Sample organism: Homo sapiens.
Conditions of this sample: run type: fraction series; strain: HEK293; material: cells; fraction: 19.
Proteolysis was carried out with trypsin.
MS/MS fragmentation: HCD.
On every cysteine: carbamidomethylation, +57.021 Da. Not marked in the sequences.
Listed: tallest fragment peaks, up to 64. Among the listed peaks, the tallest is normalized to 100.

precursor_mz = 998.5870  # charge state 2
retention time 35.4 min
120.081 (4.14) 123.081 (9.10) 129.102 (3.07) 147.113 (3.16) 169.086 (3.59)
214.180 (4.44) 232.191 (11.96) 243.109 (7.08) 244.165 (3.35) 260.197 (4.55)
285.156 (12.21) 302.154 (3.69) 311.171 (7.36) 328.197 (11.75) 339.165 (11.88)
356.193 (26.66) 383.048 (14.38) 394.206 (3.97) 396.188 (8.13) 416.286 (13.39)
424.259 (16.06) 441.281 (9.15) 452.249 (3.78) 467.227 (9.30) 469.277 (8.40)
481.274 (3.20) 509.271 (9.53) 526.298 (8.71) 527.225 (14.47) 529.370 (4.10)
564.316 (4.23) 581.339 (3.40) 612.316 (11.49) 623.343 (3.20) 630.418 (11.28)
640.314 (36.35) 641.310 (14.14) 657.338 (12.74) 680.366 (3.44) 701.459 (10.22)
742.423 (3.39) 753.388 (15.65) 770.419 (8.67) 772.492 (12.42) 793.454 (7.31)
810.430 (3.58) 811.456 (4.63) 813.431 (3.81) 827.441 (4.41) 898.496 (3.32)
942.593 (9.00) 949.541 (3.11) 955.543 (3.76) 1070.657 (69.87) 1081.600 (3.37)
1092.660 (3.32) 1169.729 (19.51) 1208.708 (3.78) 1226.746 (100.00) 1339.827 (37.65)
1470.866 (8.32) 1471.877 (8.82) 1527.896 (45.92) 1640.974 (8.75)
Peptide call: LGNALGMIGVAGGLAATLGVLK (confidence 99%)
Mods: none; Molecular formula: C89H158N24O25S; Bond coverage: 16 of 21; From protein: NAD(P) transhydrogenase, mitochondrial (NNT, Q13423); Organism: Homo sapiens; Measured neutral mass: 1995.159 Da
Peak assignments:
y1 +K: 147.113
y2 +L: 260.197
y4 +GV: 416.286
y5 +L: 529.370
y6 +T: 630.418
y7 +A: 701.459
y8 +A: 772.492
y10 +GL: 942.593
y12 +AG: 1070.657
y13 +V: 1169.729
y14 +G: 1226.746
y15 +I: 1339.827
y16 +M: 1470.866
y17 +G: 1527.896
y18 +L: 1640.974
b3 +LGN: 285.156
b4 +A: 356.193
b5 +L: 469.277
b6 +G: 526.298
b7 +M: 657.338
b8 +I: 770.419
b9 +G: 827.441
y1-H2O: 129.102
b4-NH3: 339.165
b5-NH3: 452.249
b6-NH3: 509.271
b7-NH3: 640.314
b8-NH3: 753.388
a4: 328.197
a5: 441.281
a8: 742.423
int GNA: 243.109
int LGM: 302.154
y16 13C: 1471.877